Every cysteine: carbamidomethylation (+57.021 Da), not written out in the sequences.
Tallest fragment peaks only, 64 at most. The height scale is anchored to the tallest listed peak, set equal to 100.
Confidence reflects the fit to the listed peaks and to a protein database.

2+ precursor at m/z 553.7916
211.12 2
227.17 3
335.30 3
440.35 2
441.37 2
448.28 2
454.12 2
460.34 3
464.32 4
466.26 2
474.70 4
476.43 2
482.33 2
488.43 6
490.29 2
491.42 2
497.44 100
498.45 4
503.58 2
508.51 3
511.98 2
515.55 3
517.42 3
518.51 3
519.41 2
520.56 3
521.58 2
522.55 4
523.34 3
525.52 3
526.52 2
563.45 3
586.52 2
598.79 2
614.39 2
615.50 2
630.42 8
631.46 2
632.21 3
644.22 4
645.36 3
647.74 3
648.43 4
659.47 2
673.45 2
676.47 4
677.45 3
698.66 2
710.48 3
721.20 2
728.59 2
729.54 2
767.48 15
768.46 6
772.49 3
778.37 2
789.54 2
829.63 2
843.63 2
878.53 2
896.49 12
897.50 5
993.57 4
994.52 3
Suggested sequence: LPEGFVESTK
Match confidence: high, 99%
Alternative assignments: n/a
Calculated mass: 1105.5655 Da
Precursor mass error: +2.8 ppm
Intensity explained: 54%
Bond coverage: 7 of 9
Measured neutral mass: 1105.569 Da
Residues whose order the peaks leave open: S8-K10
Identified fragments:
- y3, 335.30
- y4, 464.32
- y9++, 497.44
- y5, 563.45
- y6, 710.48
- y7, 767.48
- y7 iso1, 768.46
- b7, 772.49
- y8, 896.49
- y8 iso1, 897.50
- y9, 993.57
- y9 iso1, 994.52

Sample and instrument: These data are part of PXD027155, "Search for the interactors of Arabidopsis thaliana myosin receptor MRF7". The sample comes from Arabidopsis thaliana. Experimental condition: strain: Col-0; material: whole seedlings; genotype: overexpression of GFP-ΔMRF7 (lacking DUF593); treatment: GFP-Trap pull-down; time: 2 weeks; medium: half-strength MS agar; extract: GFP-Trap co-immunoprecipitate, in-gel trypsin digest. The peptides result from digestion with trypsin. Instrument: LTQ Orbitrap Velos (fragmentation by CID). MS2 resolution: low (0.5 m/z tolerance).